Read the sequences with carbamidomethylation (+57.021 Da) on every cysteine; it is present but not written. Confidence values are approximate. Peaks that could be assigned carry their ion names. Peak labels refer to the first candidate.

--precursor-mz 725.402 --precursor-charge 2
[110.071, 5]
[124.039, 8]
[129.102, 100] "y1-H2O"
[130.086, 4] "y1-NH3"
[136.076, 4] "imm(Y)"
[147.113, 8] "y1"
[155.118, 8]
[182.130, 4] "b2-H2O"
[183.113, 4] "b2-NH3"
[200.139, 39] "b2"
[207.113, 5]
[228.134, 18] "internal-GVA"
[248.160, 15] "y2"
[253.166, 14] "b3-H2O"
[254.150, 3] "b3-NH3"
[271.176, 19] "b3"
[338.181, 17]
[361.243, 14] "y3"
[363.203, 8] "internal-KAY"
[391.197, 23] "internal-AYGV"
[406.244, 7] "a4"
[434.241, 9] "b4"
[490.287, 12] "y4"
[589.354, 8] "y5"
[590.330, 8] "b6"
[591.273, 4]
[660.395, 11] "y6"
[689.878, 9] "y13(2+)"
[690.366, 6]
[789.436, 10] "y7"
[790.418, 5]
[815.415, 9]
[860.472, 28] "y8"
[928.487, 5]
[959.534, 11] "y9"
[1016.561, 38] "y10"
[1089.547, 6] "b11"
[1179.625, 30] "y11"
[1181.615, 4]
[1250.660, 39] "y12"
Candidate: AKAYGVAEAVELTK
Chance of being right: 99%
Elemental formula: C65H108N16O21
Theoretical neutral mass: 1448.7875 Da
Matched intensity: 87%
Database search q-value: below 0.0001
Organism: Bacillus atrophaeus
Order not shown by the fragments: none

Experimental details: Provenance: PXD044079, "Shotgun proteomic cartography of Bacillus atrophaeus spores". Species sampled: Bacillus atrophaeus ATCC 9372. Experimental condition: strain: ATCC 9372; material: spores; extract: SDS-PAGE single band, trypsin digest. Digestion was done with trypsin. Acquisition instrument: Q Exactive HF.